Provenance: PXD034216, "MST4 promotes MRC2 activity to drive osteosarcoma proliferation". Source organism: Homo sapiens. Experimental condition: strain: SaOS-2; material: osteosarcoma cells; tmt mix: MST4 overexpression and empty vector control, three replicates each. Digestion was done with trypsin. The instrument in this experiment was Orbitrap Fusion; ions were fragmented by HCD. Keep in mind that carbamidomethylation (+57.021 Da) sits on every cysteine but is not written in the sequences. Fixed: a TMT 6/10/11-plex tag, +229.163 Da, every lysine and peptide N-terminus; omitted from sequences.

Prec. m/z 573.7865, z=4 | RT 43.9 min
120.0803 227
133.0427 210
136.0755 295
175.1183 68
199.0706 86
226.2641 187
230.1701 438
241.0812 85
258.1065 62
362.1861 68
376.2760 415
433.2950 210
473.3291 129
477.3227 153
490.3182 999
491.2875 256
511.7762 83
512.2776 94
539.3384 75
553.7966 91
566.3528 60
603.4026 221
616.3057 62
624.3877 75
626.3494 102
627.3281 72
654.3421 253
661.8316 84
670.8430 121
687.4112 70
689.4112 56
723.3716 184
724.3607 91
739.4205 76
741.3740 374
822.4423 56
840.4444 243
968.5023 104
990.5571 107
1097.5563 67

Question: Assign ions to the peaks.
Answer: y1 +K = 376.2760, y2 +G = 433.2950, y3 +G = 490.3182, y4 +L = 603.4026, b2 +FN = 491.2875, b3 +Y = 654.3421, b4 +S = 741.3740, b5 +V = 840.4444, b6 +Q = 968.5023, b7 +E = 1097.5563, b4-H2O = 723.3716, b4-NH3 = 724.3607, b5-H2O = 822.4423, a3 = 626.3494, internal QE = 258.1065, imm. F = 120.0803, imm. C(cam) = 133.0427, imm. Y = 136.0755, whole tag = 230.1701

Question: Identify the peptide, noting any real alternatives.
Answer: FNYSVQEESDTCLGGK 99%

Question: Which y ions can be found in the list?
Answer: y1, y2, y3 and y4.

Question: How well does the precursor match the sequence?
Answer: With a calculated m/z of 573.7859, the error comes to +1.0 ppm.

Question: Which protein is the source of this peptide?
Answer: BRCA2 and CDKN1A-interacting protein (BCCIP, Q9P287), residues 264 to 279.

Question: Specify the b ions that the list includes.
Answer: b2, b3, b4, b5, b6 and b7.